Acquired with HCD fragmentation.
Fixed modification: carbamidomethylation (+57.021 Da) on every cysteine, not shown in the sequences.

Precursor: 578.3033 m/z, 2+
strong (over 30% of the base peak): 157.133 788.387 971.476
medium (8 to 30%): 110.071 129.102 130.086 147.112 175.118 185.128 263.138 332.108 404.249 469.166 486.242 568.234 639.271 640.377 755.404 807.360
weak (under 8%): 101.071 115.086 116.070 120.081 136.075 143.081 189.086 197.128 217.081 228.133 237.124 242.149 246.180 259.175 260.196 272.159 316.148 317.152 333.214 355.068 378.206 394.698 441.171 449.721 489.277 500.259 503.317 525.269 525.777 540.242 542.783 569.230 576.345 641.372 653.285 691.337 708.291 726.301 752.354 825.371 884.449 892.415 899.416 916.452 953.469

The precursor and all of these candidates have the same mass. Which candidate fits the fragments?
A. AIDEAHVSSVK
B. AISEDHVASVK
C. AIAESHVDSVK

(B)
b and y ions with a match: 7 for A, 16 for B and 7 for C.

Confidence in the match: firm
Labelled peaks: 110.071 H immonium, 129.102 y1-H2O, 130.086 y1-NH3, 147.112 y1, 157.133 a2, 185.128 b2, 189.086 int(SE-CO), 217.081 int(SE), 246.180 y2, 272.159 b3, 332.108 int(SED), 333.214 y3, 378.206 y7²⁺, 404.249 y4, 469.166 int(SEDH), 486.242 y9²⁺, 503.317 y5, 542.783 y10²⁺, 640.377 y6, 653.285 b6, 752.354 b7, 755.404 y7, 884.449 y8, 892.415 b9-H2O, 953.469 y9-H2O, 971.476 y9